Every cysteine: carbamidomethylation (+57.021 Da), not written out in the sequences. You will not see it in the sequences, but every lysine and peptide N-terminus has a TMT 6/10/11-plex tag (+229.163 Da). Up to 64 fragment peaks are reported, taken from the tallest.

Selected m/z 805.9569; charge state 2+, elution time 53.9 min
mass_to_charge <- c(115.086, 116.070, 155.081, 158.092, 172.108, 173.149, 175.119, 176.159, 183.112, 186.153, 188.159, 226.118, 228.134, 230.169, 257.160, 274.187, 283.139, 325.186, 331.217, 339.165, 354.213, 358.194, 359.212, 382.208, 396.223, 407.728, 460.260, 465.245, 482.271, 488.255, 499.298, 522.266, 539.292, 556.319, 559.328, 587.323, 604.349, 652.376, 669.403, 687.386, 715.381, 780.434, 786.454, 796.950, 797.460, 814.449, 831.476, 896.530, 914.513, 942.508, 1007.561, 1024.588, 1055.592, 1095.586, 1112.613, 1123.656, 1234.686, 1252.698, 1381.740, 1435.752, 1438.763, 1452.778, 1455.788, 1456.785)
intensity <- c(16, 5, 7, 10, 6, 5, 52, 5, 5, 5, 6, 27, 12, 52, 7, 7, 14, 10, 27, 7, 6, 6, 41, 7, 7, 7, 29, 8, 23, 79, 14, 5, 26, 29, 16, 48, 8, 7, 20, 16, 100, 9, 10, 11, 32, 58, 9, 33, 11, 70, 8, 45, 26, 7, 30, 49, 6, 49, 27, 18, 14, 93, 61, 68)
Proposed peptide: EEVQVQLGPQVR
Conf.: firm
PTMs: only the fixed ones | Monoisotopic mass: 1609.8991 Da | Precursor error: +0.1 ppm | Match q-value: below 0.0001 | Protein match: Small ribosomal subunit protein uS11A (RpS14a, C0HKA0)
Assigned peaks: [(155.081, "internal-GP"), (158.092, "y1-NH3"), (175.119, "y1"), (226.118, "internal-PQ"), (228.134, "internal-VQ"), (230.169, "intact tag"), (257.160, "y2-NH3"), (274.187, "y2"), (283.139, "internal-GPQ"), (325.186, "internal-PQV"), (331.217, "a1"), (359.212, "b1"), (382.208, "internal-GPQV"), (396.223, "internal-QLGP"), (460.260, "a2"), (482.271, "y4-NH3"), (488.255, "b2"), (499.298, "y4"), (539.292, "y5-NH3"), (556.319, "y5"), (559.328, "a3"), (587.323, "b3"), (652.376, "y6-NH3"), (669.403, "y6"), (687.386, "a4"), (715.381, "b4"), (780.434, "y7-NH3"), (786.454, "a5"), (796.950, "p-H2O(2+)"), (797.460, "y7"), (814.449, "b5"), (896.530, "y8"), (914.513, "a6"), (942.508, "b6"), (1007.561, "y9-NH3"), (1024.588, "y9"), (1055.592, "b7"), (1095.586, "b8-NH3"), (1112.613, "b8"), (1123.656, "y10"), (1234.686, "y11-H2O"), (1252.698, "y11")]

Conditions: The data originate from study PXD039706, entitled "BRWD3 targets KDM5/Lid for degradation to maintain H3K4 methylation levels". Species: Drosophila melanogaster. The sample: material: embryos; time: 18-24 h after egg laying; extract: anti-HA immunoprecipitation; mixed conditions: BRWD3-HA IP and Oregon-R control IP, 3 replicates each. Digestion: trypsin. Recorded with HCD fragmentation (instrument: Orbitrap Fusion).